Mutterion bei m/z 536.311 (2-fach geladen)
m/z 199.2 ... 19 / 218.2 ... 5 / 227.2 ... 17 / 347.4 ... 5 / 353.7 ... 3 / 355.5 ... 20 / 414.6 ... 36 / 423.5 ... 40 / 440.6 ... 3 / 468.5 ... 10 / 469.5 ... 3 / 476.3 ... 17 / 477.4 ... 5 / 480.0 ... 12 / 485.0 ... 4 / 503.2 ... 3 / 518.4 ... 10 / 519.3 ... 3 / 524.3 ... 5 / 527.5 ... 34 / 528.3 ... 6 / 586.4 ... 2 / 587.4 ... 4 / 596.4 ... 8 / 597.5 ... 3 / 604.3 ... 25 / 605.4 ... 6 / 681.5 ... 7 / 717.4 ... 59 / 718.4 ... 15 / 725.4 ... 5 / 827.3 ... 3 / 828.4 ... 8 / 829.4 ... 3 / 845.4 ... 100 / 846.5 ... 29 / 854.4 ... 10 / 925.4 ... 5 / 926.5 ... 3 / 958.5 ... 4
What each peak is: y2 +AK (218.2), y4 +EE (476.3), y5 +Q (604.3), y6 +L (717.4), y7 +Q (845.4), y7++ (423.5), y8 +L (958.5), y8++ (480.0), b2 +LL (227.2), b4 +QL (468.5), b5 +Q (596.4), b6 +E (725.4), b7 +E (854.4), b8 +A (925.4), y5-H2O (586.4), y7-H2O (827.3), y7-NH3 (828.4), a2 (199.2), prec-H2O++ (527.5), b4 iso1 (469.5), y4 iso1 (477.4), b5 iso1 (597.5), y5 iso1 (605.4), y6 iso1 (718.4), y7-NH3 iso1 (829.4), y7 iso1 (846.5), b8 iso1 (926.5)
Sequence: LLQLQEEAK [good]
Formula: C47H82N12O16
Monoisotopic mass: 1070.5972 Da
Protein: Micrococcal nuclease (BEMITA_LOCUS5712, A0A9P0A7Z3)
Position in protein: 122-130
Protein's organism: Bemisia tabaci

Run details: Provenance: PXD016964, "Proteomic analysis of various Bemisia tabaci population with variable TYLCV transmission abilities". Origin (species): Bemisia tabaci. The sample: material: whole adult insects; medium: cotton seedlings. The sample was digested using trypsin. Spectra from LTQ Orbitrap Velos. Fragment tolerance: 0.5 m/z.